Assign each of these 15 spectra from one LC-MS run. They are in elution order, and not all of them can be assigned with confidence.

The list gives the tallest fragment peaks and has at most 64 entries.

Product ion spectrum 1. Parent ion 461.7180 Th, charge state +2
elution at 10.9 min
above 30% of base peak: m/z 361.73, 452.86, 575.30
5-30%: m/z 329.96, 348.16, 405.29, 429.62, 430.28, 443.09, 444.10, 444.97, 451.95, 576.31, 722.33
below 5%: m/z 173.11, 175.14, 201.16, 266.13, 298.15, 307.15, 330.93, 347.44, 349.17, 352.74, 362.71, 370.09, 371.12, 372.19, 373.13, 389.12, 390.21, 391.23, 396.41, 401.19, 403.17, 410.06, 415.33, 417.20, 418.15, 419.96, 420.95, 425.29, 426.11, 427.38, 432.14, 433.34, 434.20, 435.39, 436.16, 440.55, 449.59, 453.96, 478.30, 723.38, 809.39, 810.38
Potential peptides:
1. LSM(ox)PSSER, 99%
Theoretical neutral mass: 921.4226 Da; Stretches of unproven order: P4-S5, S6-R8
Explained peaks: {"y3 +SER": 391.23, "y5 +PS": 575.30, "y6 +M(ox)": 722.33, "y6 2+": 361.73, "y7 +S": 809.39, "y7 2+": 405.29, "b2 +LS": 201.16, "b3 +M(ox)": 348.16, "y6-H2O 2+": 352.74, "a2": 173.11, "a4": 417.20, "parent-H2O 2+": 452.86, "y5 iso1": 576.31, "y6 iso1": 723.38, "y7 iso1": 810.38}

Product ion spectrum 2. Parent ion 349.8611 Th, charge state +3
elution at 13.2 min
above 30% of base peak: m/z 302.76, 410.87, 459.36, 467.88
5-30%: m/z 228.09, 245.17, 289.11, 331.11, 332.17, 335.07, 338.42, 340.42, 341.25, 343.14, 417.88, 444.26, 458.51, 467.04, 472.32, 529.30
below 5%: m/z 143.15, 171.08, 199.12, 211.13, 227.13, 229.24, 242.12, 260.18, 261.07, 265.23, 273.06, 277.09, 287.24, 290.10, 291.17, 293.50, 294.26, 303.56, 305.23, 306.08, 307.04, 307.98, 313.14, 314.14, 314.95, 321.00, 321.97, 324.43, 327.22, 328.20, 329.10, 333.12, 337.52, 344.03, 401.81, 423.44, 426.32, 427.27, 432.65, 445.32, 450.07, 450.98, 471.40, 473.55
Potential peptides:
1. INTDDKTLK, 95%
Theoretical neutral mass: 1046.5608 Da; Stretches of unproven order: D5-T7, L8-K9
Explained peaks: {"y2 +LK": 260.18, "y5 2+ +DKT": 302.76, "y7 2+ +TD": 410.87, "y8 2+ +N": 467.88, "b2 +IN": 228.09, "b3 +T": 329.10, "b4 +D": 444.26, "b4 iso1": 445.32}

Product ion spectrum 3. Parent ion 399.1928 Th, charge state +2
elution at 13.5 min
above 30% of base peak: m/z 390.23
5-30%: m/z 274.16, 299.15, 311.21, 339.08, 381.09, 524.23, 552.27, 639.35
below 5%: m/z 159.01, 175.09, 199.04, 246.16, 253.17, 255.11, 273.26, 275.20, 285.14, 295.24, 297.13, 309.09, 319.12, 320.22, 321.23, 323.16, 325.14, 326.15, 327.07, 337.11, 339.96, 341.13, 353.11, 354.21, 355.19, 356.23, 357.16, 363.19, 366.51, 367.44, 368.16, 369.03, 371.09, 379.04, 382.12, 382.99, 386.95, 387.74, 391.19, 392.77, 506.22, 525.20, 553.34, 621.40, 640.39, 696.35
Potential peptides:
1. TGSYDVR, 98%
Theoretical neutral mass: 796.3715 Da; Stretches of unproven order: Y4-D5, V6-R7
Explained peaks: {"y2 +VR": 274.16, "y4 +YD": 552.27, "y5 +S": 639.35, "y5 2+": 320.22, "y6 +G": 696.35, "b2 +TG": 159.01, "b3 +S": 246.16, "b5 +YD": 524.23, "y5-H2O 2+": 311.21, "b5-H2O": 506.22, "parent-H2O 2+": 390.23, "b5 iso1": 525.20, "y4 iso1": 553.34, "y5 iso1": 640.39}

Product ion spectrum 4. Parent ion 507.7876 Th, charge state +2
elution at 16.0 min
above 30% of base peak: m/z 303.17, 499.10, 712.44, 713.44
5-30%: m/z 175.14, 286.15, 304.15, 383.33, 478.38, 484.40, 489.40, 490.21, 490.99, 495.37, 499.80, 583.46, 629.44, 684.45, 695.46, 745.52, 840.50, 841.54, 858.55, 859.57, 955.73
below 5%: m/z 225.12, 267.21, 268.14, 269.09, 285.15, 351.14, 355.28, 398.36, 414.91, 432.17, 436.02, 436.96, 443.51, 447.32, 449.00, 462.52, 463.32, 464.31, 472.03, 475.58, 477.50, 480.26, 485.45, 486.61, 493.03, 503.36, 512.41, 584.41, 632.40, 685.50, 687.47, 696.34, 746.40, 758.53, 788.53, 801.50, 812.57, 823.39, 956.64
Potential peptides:
1. RLLEAEQR, 99%
Theoretical neutral mass: 1013.5618 Da; Stretches of unproven order: none
Explained peaks: {"y1 +R": 175.14, "y2 +Q": 303.17, "y3 +E": 432.17, "y4 +A": 503.36, "y5 +E": 632.40, "y6 +L": 745.52, "y7 +L": 858.55, "b3 +RLL": 383.33, "b4 +E": 512.41, "b5 +A": 583.46, "b6 +E": 712.44, "b7 +Q": 840.50, "y2-NH3": 286.15, "b4-NH3": 495.37, "b6-NH3": 695.46, "b7-NH3": 823.39, "a3": 355.28, "a4": 484.40, "a6": 684.45, "parent-H2O 2+": 499.10, "b5 iso1": 584.41, "b6-NH3 iso1": 696.34, "b6 iso1": 713.44, "y6 iso1": 746.40, "y7 iso1": 859.57}

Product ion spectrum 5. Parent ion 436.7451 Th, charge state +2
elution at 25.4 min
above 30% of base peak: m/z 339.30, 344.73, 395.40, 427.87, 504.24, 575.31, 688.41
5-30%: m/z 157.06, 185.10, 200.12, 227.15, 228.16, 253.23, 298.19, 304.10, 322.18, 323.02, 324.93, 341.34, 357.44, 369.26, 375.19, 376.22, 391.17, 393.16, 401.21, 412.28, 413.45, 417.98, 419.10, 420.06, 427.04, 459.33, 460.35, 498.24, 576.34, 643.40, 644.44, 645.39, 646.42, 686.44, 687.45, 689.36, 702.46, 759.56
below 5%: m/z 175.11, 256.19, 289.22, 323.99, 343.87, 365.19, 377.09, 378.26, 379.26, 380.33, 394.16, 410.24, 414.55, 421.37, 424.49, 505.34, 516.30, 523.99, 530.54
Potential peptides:
1. LALAEAER, 99%
Theoretical neutral mass: 871.4763 Da; Stretches of unproven order: L1-A2
Explained peaks: {"y1 +R": 175.11, "y2 +E": 304.10, "y3 +A": 375.19, "y4 +E": 504.24, "y5 +A": 575.31, "y6 +L": 688.41, "y6 2+": 344.73, "b2 +LA": 185.10, "b3 +L": 298.19, "b4 +A": 369.26, "b5 +E": 498.24, "y1-H2O or a2": 157.06, "parent-H2O 2+": 427.87, "y4 iso1": 505.34, "y5 iso1": 576.34, "y6 iso1": 689.36}

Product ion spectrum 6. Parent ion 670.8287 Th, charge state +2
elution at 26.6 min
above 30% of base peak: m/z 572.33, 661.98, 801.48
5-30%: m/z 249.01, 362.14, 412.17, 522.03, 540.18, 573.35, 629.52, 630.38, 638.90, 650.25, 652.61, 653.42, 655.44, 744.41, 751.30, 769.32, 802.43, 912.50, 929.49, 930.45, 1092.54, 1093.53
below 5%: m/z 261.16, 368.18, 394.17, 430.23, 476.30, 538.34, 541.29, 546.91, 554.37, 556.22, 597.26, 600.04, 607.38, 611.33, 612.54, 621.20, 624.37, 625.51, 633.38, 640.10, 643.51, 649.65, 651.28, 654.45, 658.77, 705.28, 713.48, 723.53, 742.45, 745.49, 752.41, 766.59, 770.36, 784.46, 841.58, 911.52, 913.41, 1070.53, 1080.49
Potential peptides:
1. M(ox)TYQGATPLTGGK, 99%
Theoretical neutral mass: 1339.6442 Da; Stretches of unproven order: M1-T2, A6-T7, P8-L9, G11-K13
Explained peaks: {"y3 +GGK": 261.16, "y4 +T": 362.14, "y6 +PL": 572.33, "y8 +AT": 744.41, "y9 +G": 801.48, "y10 +Q": 929.49, "y11 +Y": 1092.54, "y11 2+": 546.91, "b2 +M(ox)T": 249.01, "b3 +Y": 412.17, "b4 +Q": 540.18, "b5 +G": 597.26, "b7 +AT": 769.32, "b10 +PLT": 1080.49, "y6-H2O": 554.37, "y7-H2O": 655.44, "y9-NH3": 784.46, "y10-H2O": 911.52, "y10-NH3": 912.50, "b3-H2O": 394.17, "b6-H2O": 650.25, "b7-H2O": 751.30, "parent-H2O 2+": 661.98, "b4 iso1": 541.29, "y6 iso1": 573.35, "y8 iso1": 745.49, "b7 iso1": 770.36, "y9 iso1": 802.43, "y10-NH3 iso1": 913.41, "y10 iso1": 930.45, "y11 iso1": 1093.53}

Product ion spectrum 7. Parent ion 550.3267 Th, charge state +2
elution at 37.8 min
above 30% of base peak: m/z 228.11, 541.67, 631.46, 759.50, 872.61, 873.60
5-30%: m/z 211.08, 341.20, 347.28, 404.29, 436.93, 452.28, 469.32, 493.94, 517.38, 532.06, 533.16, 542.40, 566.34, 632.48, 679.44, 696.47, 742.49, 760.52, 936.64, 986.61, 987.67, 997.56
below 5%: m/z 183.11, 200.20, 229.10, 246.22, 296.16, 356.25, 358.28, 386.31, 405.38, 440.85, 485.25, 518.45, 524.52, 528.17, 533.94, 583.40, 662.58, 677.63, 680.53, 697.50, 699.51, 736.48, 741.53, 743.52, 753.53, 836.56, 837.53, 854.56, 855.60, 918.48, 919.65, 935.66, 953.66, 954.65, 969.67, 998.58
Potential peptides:
1. NLIKIDEVR, 90%
Theoretical neutral mass: 1098.6397 Da; Stretches of unproven order: N1-L2, I5-R9
Explained peaks: {"y5": 631.46, "y6 +K": 759.50, "y7 +I": 872.61, "y7 2+": 436.93, "b2 +NL": 228.11, "b3 +I": 341.20, "b4 +K": 469.32, "y3-NH3": 386.31, "y6-H2O": 741.53, "y6-NH3": 742.49, "y7-H2O": 854.56, "b2-NH3": 211.08, "b4-NH3": 452.28, "b6-H2O": 679.44, "a2": 200.20, "parent-H2O 2+": 541.67, "y5 iso1": 632.48, "y6-NH3 iso1": 743.52, "y6 iso1": 760.52, "y7 iso1": 873.60}

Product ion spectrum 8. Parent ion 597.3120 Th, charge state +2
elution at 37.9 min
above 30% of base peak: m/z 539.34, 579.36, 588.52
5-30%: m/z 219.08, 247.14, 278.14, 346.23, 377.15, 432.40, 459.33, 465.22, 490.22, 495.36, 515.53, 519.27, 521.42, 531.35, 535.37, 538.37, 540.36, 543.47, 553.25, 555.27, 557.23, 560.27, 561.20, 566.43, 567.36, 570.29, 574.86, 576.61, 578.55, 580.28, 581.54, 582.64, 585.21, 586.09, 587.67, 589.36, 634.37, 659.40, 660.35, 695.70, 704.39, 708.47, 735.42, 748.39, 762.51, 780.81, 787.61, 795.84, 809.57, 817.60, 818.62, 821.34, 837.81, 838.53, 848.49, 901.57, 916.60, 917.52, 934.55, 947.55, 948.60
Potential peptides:
1. FVVLTGEASDR, 95%
Theoretical neutral mass: 1192.6088 Da; Stretches of unproven order: F1-V2, G6-A8, S9-R11
Explained peaks: {"y3 +SDR": 377.15, "y6 +GEA": 634.37, "y7 +T": 735.42, "y8 +L": 848.49, "y9 +V": 947.55, "b2 +FV": 247.14, "b3 +V": 346.23, "b4 +L": 459.33, "b8": 817.60, "y5-NH3 or b5": 560.27, "parent-H2O 2+": 588.52, "b8 iso1": 818.62, "y9 iso1": 948.60}

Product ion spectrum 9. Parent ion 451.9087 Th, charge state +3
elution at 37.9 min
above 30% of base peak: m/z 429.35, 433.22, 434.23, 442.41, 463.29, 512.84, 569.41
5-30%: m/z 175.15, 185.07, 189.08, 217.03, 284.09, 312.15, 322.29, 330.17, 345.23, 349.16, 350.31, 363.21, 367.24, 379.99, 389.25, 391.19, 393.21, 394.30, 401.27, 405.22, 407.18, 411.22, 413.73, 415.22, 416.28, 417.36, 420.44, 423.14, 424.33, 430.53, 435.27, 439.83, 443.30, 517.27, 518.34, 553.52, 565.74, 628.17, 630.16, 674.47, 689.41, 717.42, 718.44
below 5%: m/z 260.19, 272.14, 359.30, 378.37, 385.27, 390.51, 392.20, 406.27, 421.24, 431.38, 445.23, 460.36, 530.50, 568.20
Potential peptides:
1. DTLVVESLNHAR, 99%
Theoretical neutral mass: 1352.7048 Da; Stretches of unproven order: D1-T2, V5-E6, S7-A11
Explained peaks: {"y1 +R": 175.15, "y6 2+": 349.16, "y8 2+ +VE": 463.29, "y9 2+ +V": 512.84, "y10 2+ +L": 569.41, "y10 3+": 379.99, "b2 +DT": 217.03, "b3 +L": 330.17, "b3-H2O": 312.15, "b4-H2O": 411.22, "b8-H2O 2+": 420.44, "a2": 189.08, "y7 2+ or y11 3+": 413.73, "b8 2+ or b4": 429.35}

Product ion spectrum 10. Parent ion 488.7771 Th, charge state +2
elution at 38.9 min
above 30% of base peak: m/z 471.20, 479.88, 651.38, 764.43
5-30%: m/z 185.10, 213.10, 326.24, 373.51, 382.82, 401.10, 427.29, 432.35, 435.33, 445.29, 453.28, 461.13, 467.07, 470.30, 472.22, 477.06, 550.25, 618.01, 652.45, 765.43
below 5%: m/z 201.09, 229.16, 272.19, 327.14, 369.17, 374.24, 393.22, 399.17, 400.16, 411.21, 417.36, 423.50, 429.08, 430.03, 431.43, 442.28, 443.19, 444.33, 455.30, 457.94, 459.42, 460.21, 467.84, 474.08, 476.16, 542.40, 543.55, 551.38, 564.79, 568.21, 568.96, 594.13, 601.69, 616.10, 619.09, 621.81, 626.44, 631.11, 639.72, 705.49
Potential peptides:
1. LVLTDYPR, 99%
Theoretical neutral mass: 975.5389 Da; Stretches of unproven order: L1-V2, P7-R8
Explained peaks: {"y2 +PR": 272.19, "y3 +Y": 435.33, "y4 +D": 550.25, "y5 +T": 651.38, "y6 +L": 764.43, "y6 2+": 382.82, "b2 +LV": 213.10, "b3 +L": 326.24, "b4 +T": 427.29, "b5 +D": 542.40, "a2": 185.10, "parent-H2O 2+": 479.88, "y4 iso1": 551.38, "y5 iso1": 652.45, "y6 iso1": 765.43}

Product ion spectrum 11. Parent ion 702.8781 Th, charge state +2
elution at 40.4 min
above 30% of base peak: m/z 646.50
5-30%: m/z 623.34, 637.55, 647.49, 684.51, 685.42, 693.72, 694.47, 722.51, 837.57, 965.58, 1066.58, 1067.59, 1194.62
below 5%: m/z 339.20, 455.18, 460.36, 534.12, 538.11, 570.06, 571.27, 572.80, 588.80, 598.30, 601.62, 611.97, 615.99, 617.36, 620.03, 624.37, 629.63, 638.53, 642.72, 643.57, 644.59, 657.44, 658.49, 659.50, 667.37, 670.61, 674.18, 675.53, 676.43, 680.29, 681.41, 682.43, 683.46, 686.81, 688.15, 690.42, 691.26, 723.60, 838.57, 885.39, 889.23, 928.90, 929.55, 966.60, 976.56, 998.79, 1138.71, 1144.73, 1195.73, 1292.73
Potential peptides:
1. IPGATQDVYTIAR, 99%
Theoretical neutral mass: 1403.7409 Da; Stretches of unproven order: G3-A4, T10-R13
Explained peaks: {"y4": 460.36, "y5 +Y": 623.34, "y6 +V": 722.51, "y7 +D": 837.57, "y8 +Q": 965.58, "y9 +T": 1066.58, "y11 +GA": 1194.62, "y12 2+ +P": 646.50, "b4": 339.20, "b7 +TQD": 683.46, "y12-H2O 2+": 637.55, "parent-H2O 2+": 693.72, "y5 iso1": 624.37, "y6 iso1": 723.60, "y7 iso1": 838.57, "y8 iso1": 966.60, "y9 iso1": 1067.59, "y11 iso1": 1195.73}

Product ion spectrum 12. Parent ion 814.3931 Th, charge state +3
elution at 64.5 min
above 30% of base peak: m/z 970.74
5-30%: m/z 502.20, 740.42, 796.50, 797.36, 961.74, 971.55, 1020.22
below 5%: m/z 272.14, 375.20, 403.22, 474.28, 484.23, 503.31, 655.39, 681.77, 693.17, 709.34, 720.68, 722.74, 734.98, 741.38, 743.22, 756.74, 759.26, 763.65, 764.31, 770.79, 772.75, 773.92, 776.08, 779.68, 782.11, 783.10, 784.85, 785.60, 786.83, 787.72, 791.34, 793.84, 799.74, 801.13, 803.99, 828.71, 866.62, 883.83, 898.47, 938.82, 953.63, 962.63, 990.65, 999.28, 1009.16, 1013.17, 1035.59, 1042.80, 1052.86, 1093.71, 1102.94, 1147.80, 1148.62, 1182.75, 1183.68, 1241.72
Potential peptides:
1. SDSLVPANDPSVLFTSAGM(ox)NQFK, 90%
Theoretical neutral mass: 2440.1580 Da; Stretches of unproven order: S1-L4, P6-V12, L13-T15, S16-A17, G18-K23
Explained peaks: {"y6": 740.42, "y8 +SA": 898.47, "y18 2+": 970.74, "y19 2+ +V": 1020.22, "b5": 502.20, "b12": 1182.75, "y11-H2O": 1241.72, "y18-H2O 2+": 961.74, "b3-H2O": 272.14, "b5-H2O": 484.23, "b5 iso1": 503.31, "y6 iso1": 741.38, "b12 iso1": 1183.68}

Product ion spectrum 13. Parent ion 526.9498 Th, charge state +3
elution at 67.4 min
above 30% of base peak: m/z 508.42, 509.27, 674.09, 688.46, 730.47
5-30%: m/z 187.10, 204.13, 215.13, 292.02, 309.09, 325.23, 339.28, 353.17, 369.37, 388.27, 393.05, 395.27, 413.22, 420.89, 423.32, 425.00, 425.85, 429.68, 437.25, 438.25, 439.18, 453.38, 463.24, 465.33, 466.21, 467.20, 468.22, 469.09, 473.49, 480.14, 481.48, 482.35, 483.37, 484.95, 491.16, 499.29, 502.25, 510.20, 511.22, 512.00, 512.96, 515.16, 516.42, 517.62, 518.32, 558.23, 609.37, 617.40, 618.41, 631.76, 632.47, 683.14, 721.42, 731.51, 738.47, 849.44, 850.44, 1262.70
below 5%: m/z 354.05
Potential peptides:
1. TLEDVYQLTQAIGK, 99%
Theoretical neutral mass: 1577.8301 Da; Stretches of unproven order: T1-L2, E3-V5, G13-K14
Explained peaks: {"y2 +GK": 204.13, "y4 +AI": 388.27, "y5 +Q": 516.42, "y6 +T": 617.40, "y7 +L": 730.47, "y8 2+ +Q": 429.68, "y12 2+": 683.14, "b2 +TL": 215.13, "b5 +EDV": 558.23, "b6 +Y": 721.42, "b7 +Q": 849.44, "b11": 1262.70, "b11 2+": 631.76, "b12 2+ +I": 688.46, "y5-NH3": 499.29, "y8-H2O 2+": 420.89, "y11-H2O 2+": 609.37, "y12-H2O 2+": 674.09, "y7 iso1": 731.51, "b7 iso1": 850.44}

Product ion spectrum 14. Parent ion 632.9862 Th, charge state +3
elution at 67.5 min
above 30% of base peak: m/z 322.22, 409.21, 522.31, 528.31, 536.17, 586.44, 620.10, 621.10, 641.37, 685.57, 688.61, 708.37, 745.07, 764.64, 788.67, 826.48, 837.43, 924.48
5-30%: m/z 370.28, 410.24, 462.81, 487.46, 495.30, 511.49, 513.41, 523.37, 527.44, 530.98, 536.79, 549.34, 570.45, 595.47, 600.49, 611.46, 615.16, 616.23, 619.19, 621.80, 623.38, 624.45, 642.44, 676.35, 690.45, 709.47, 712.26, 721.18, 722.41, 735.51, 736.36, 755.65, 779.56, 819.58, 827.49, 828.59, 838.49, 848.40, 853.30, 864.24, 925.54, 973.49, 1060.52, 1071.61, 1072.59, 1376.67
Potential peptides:
1. GLAQSALGQFSEADLSFR, 99%
Theoretical neutral mass: 1895.9377 Da; Stretches of unproven order: G1-L2, A13-D14, F17-R18
Explained peaks: {"y2 +FR": 322.22, "y3 +S": 409.21, "y4 +L": 522.31, "y6 +AD": 708.37, "y7 +E": 837.43, "y8 +S": 924.48, "y8 2+": 462.81, "y9 +F": 1071.61, "y9 2+": 536.17, "y10 2+ +Q": 600.49, "y12 2+ +LG": 685.57, "y13 2+ +A": 721.18, "y14 2+ +S": 764.64, "y15 2+ +Q": 828.59, "y16 2+ +A": 864.24, "b4": 370.28, "b6 +SA": 528.31, "b7 +L": 641.37, "b9 +GQ": 826.48, "b10 +F": 973.49, "b10 2+": 487.46, "b11 +S": 1060.52, "b11 2+": 530.98, "b12 2+ +E": 595.47, "b14 2+ +AD": 688.61, "b15 2+ +L": 745.07, "b16 2+ +S": 788.67, "y9-H2O 2+": 527.44, "y12-H2O 2+": 676.35, "b7-H2O": 623.38, "b12-H2O 2+": 586.44, "b13-H2O 2+": 621.80, "b16-H2O 2+": 779.56, "y3 iso1": 410.24, "y4 iso1": 523.37, "b7 iso1": 642.44, "y6 iso1": 709.47, "b9 iso1": 827.49, "y7 iso1": 838.49, "y8 iso1": 925.54, "y9 iso1": 1072.59}

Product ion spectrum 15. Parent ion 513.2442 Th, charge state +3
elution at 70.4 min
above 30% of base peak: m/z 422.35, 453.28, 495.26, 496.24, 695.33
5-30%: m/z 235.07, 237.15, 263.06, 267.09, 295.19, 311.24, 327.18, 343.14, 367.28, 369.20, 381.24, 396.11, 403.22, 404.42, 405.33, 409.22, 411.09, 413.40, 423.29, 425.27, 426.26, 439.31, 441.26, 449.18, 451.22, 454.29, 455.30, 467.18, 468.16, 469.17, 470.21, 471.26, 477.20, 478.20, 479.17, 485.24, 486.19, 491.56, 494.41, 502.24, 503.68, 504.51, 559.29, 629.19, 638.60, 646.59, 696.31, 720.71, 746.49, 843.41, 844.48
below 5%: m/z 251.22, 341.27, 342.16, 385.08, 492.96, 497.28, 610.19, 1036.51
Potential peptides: none found

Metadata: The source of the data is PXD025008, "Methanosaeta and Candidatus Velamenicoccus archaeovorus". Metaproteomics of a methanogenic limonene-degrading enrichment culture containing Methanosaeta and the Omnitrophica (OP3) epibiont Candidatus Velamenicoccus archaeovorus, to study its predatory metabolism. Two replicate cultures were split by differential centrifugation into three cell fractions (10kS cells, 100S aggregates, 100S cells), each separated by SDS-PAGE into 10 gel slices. Sample details: run type: fraction series; organism: Methanosaeta and Candidatus Velamenicoccus archaeovorus (enrichment culture); material: cells; medium: methanogenic medium with limonene as carbon source; fraction: gel slice 02. Protease: trypsin. The mass spectrometer used was LTQ Orbitrap Velos, with CID as the fragmentation method. Fragment tolerance: 0.5 m/z.